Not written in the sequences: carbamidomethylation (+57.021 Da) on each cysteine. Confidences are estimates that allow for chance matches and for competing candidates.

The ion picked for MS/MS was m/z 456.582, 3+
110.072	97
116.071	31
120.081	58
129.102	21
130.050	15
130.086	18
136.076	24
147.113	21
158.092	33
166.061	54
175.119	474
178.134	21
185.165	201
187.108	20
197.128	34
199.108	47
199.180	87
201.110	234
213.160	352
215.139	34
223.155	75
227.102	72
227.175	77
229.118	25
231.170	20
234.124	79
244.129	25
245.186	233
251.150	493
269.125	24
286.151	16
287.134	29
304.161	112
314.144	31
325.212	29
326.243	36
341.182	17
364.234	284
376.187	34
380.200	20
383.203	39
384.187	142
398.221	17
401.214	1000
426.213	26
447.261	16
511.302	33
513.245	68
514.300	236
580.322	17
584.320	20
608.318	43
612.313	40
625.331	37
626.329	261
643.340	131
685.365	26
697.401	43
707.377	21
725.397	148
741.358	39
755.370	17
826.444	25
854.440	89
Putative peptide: LHLFDVEIPER
Reliability: almost certain
Formula: C63H98N16O18; Share of listed intensity explained: 72%; Bond coverage: 9 of 10; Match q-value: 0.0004; Precursor neutral mass: 1366.724 Da; Stretches of unproven order: L1-H2
Annotated peaks:
110.07 → Imm-H
120.08 → Imm-F
158.09 → y1-17
175.12 → y1
199.11 → int. PE-28
201.11 → y3^2
223.16 → a2
227.10 → int. PE
229.12 → int. VE
251.15 → b2
286.15 → y2-18
287.13 → y2-17
304.16 → y2
364.23 → b3
376.19 → int. LFD
383.20 → y3-18
384.19 → y3-17
398.22 → int. HLF
401.21 → y3
511.30 → b4
513.25 → int. HLFD
514.30 → y4
608.32 → b5-18
625.33 → y5-18
626.33 → b5
643.34 → y5
697.40 → a6
725.40 → b6
826.44 → a7
854.44 → b7

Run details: Species listed for the study: Spodoptera frugiperda and Trichoplusia ni. Recorded for this sample: strain: Sf21; material: cells; extract: tryptic peptides, high pH reversed-phase prefractionated; method: MaxQuant Andromeda peak list, HCD FTMS. Protein digestion was performed with trypsin. Note that fragments of known charge are reported as if singly charged.